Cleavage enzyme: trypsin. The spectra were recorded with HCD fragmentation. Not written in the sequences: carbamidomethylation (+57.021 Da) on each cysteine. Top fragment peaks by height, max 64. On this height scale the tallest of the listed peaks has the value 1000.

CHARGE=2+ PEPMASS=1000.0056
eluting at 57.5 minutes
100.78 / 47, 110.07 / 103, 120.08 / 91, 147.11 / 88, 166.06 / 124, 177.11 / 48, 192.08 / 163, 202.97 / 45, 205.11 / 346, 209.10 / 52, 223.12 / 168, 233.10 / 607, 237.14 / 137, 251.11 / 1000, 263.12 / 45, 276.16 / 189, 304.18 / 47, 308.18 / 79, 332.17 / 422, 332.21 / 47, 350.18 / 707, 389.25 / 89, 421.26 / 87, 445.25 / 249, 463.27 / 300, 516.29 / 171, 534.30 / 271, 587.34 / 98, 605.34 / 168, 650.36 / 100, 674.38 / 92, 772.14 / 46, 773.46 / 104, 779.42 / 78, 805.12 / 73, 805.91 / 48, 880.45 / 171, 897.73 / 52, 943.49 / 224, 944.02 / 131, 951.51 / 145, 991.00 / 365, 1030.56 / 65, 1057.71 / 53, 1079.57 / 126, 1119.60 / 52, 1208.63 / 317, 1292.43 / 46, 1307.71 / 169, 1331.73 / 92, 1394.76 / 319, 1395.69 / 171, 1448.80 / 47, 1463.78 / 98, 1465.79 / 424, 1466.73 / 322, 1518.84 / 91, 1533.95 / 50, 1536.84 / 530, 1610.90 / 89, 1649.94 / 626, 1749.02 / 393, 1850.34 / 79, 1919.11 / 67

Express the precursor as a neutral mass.
With 1.00728 as the proton mass, (m/z − 1.00728) × 2 = 1997.997 Da.

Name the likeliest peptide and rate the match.
1. [Acetyl]-AHVLAASVEQATENFLEK (confident, 99%)

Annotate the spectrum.
y1 (147.11); y2 (276.16); y3 (389.25); y5 (650.36); y7 (880.45); y17²⁺ (943.49); b2 (251.11); b3 (350.18); b4 (463.27); b5 (534.30); b6 (605.34); b15²⁺ (805.91); b2-H2O (233.10); b3-H2O (332.17); b4-H2O (445.25); b5-H2O (516.29); b6-H2O (587.34); a2 (223.12); precursor-H2O²⁺ (991.00); int. HV (237.14); imm(H) (110.07); imm(F) (120.08)